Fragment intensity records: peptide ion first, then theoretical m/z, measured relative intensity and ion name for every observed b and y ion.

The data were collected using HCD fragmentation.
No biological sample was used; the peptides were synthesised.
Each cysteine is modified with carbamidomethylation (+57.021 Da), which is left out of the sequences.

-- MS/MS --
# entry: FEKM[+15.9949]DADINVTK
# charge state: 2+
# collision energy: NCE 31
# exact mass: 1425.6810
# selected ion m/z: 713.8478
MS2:
MZ=147.113|INT=38[y1] MZ=248.160|INT=70[y2] MZ=277.118|INT=25[b2] MZ=405.213|INT=16[b3] MZ=461.272|INT=17[y4]
MZ=540.737|INT=13[b9++] MZ=552.249|INT=10[b4] MZ=574.356|INT=44[y5] MZ=575.792|INT=100[y10++] MZ=640.314|INT=22[y11++]
MZ=667.276|INT=17[b5] MZ=689.383|INT=19[y6] MZ=760.420|INT=21[y7] MZ=875.447|INT=51[y8] MZ=1022.482|INT=52[y9]
MZ=1150.577|INT=19[y10]

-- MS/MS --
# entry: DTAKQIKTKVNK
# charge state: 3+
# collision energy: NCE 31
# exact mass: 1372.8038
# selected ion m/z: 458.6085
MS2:
MZ=147.113|INT=17[y1] MZ=217.082|INT=28[b2] MZ=261.156|INT=16[y2] MZ=295.187|INT=7[y5++] MZ=359.235|INT=8[y6++]
MZ=360.224|INT=12[y3] MZ=415.777|INT=6[y7++] MZ=479.806|INT=16[y8++] MZ=488.319|INT=11[y4] MZ=507.801|INT=7[b9++]
MZ=543.853|INT=32[y9++] MZ=544.273|INT=12[b5] MZ=557.335|INT=8[b10++] MZ=579.372|INT=100[y10++] MZ=589.367|INT=39[y5]
MZ=614.356|INT=14[b11++] MZ=629.896|INT=10[y11++] MZ=657.357|INT=21[b6] MZ=717.462|INT=14[y6]

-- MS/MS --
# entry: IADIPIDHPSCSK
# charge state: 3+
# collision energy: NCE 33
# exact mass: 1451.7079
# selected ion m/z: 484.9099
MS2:
MZ=147.113|INT=4[y1] MZ=185.128|INT=14[b2] MZ=234.145|INT=3[y2] MZ=300.155|INT=18[b3] MZ=358.163|INT=3[y6++]
MZ=394.175|INT=6[y3] MZ=415.677|INT=4[y7++] MZ=472.219|INT=4[y8++] MZ=481.208|INT=4[y4] MZ=520.745|INT=100[y9++]
MZ=577.287|INT=10[y10++] MZ=578.260|INT=30[y5] MZ=634.801|INT=2[y11++] MZ=670.319|INT=4[y12++] MZ=715.319|INT=9[y6]
MZ=830.346|INT=12[y7] MZ=943.430|INT=5[y8] MZ=1040.483|INT=20[y9]